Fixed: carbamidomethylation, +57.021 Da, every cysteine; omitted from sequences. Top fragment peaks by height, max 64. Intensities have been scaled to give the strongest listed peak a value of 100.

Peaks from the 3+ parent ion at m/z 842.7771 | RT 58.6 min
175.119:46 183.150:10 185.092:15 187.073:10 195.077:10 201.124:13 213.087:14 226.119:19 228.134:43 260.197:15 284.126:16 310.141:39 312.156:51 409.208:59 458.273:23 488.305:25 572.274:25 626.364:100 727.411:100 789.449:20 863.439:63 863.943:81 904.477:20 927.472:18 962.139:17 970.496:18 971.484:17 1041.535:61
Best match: EATSSLVLPPVDYIAQDTPAPSVR
Conf.: 0.90
Precursor error: +3.2 ppm; Matched intensity: 71%; Backbone bonds with an ion: 7 of 23; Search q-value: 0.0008; Source protein: Uncharacterized protein C6orf132 homolog (Q91Z58); Position in protein: 535-558; Organism: Mus musculus; Neutral mass: 2525.309 Da
Identified fragments:
175.119 y1
185.092 int. PS
201.124 int. SL
284.126 b3-18
312.156 int. PVD
409.208 int. PPVD
458.273 y4
572.274 int. PPVDY
626.364 y6
727.411 y7
863.439 y16^2
863.943 y16^2+i
970.496 y9
1041.535 y10

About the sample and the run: organism=Mus musculus. Conditions of this sample: strain: GAN-KP gastric cancer cells; material: extracellular vesicles from conditioned medium. Cleavage enzyme: trypsin. The peptides were measured on Q Exactive.